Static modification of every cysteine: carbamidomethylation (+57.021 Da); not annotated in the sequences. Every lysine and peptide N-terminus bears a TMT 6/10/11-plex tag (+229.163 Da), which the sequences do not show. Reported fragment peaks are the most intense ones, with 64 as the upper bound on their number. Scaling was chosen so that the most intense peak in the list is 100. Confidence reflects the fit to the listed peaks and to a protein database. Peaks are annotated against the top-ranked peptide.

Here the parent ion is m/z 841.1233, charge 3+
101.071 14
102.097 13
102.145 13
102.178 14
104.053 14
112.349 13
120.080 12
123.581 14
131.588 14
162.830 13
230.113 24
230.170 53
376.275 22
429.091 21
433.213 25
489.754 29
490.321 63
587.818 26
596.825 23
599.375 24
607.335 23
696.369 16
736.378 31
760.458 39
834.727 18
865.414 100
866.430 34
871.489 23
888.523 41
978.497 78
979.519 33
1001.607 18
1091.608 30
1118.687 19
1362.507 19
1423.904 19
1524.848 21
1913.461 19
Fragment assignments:
Q immonium 101.071
internal TQ 230.113
tag ion 230.170
y1 376.275
y2 490.321
b3 607.335
b4 736.378
y5 760.458
b5 865.414
y6-NH3 871.489
y6 888.523
b6 978.497
y7 1001.607
b7 1091.608
Top hit: DVYEELLTQAEIQGNVNK [0.99]
Mods: only the fixed ones; Formula: C105[13C]8H183N25[15N]2O37; Calculated mass: 2520.3477 Da; Explained intensity: 54%; Backbone bonds with an ion: 10 of 17; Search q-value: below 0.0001; Source protein: IQ motif containing GTPase activating protein 1 (Iqgap1, A0A8I6AJK7)

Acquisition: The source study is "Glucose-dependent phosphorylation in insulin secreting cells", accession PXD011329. The material is from Rattus norvegicus. Recorded for this sample: strain: INS-1E; material: cell lysate; medium: Krebs-Ringer bicarbonate HEPES buffer; multiplexed conditions: high glucose 16.7 mM and low glucose 2.5 mM at 5, 30 and 60 min. Digestion: trypsin. The instrument used was LTQ Orbitrap Elite.